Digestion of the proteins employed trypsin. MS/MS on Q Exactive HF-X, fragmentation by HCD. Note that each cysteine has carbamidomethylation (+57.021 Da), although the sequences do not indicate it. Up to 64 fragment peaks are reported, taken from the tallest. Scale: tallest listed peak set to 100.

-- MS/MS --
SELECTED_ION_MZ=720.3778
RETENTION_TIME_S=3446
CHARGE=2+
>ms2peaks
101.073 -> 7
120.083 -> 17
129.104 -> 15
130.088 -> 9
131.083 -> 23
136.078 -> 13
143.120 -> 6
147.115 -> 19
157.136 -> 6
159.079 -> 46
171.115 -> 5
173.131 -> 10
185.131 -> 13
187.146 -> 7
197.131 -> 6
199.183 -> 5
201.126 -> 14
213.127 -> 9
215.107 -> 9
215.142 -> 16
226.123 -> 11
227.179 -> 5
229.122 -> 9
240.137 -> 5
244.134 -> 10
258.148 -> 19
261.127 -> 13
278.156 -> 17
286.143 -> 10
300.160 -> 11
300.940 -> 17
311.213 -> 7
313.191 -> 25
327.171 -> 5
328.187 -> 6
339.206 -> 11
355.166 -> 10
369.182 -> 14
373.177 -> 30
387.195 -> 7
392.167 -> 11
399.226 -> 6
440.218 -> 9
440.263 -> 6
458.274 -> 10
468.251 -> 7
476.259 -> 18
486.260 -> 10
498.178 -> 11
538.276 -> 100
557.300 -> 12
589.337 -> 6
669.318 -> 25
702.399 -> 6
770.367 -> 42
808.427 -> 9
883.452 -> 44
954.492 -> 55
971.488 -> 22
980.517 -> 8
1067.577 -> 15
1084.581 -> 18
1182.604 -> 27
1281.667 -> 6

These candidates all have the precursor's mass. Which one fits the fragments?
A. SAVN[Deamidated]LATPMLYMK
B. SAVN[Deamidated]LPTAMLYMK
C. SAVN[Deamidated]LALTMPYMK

Which one? C, SAVN[Deamidated]LALTMPYMK. b and y ion matches: 12 for A, 10 for B and 15 for C.

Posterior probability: 99%
Explained peaks: 147.115 is y(1), 278.156 is y(2), 538.276 is y(4), 669.318 is y(5), 770.367 is y(6), 883.452 is y(7), 954.492 is y(8), 1067.577 is y(9), 1182.604 is y(10), 1281.667 is y(11), 159.079 is b(2), 258.148 is b(3), 373.177 is b(4), 486.260 is b(5), 557.300 is b(6), 129.104 is y(1)-18, 130.088 is y(1)-17, 261.127 is y(2)-17, 240.137 is b(3)-18, 355.166 is b(4)-18, 468.251 is b(5)-18, 131.083 is a(2), 143.120 is int AV-28, 157.136 is int LA-28, 171.115 is int AV, 185.131 is int LA, 187.146 is int LT-28, 197.131 is int LT-18, 201.126 is int N[Deamidated]L-28, 215.107 is int VN[Deamidated], 215.142 is int LT, 229.122 is int N[Deamidated]L, 286.143 is int AVN[Deamidated], 300.160 is int N[Deamidated]LA, 392.167 is int MPY, 399.226 is int AVN[Deamidated]L, 136.078 is imm Y